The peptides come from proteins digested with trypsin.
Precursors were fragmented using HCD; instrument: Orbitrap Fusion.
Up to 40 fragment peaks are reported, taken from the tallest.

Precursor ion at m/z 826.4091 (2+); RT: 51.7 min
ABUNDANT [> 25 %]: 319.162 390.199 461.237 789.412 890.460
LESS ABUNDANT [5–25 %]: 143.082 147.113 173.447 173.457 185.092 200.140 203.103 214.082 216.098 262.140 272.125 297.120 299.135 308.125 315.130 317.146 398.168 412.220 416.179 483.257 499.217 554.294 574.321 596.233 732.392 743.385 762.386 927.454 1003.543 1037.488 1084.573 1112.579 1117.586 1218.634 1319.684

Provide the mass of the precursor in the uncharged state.
1650.804 Da, the result of (m/z minus 1.00728) times 2.

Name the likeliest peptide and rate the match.
GSSTTTNITGGTIAAGDK, probability 99%

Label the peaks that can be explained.
y1	147.113
y2	262.140
y3	319.162
y4	390.199
y5	461.237
y6	574.321
y8	732.392
y9	789.412
y10	890.460
y11	1003.543
y12	1117.586
y13	1218.634
y14	1319.684
b3-H2O	214.082
b4-H2O	315.130
b5-H2O	416.179
AA internal	143.082
TT-H2O internal	185.092
TT internal	203.103
TN internal	216.098
TTN-H2O internal	299.135
TTN internal	317.146

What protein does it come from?
Autotransporter beta-domain protein (HMPREF0397_1283, D5RDJ8), residues 828 to 845.

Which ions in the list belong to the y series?
y1, y2, y3, y4, y5, y6, y8, y9, y10, y11, y12, y13 and y14.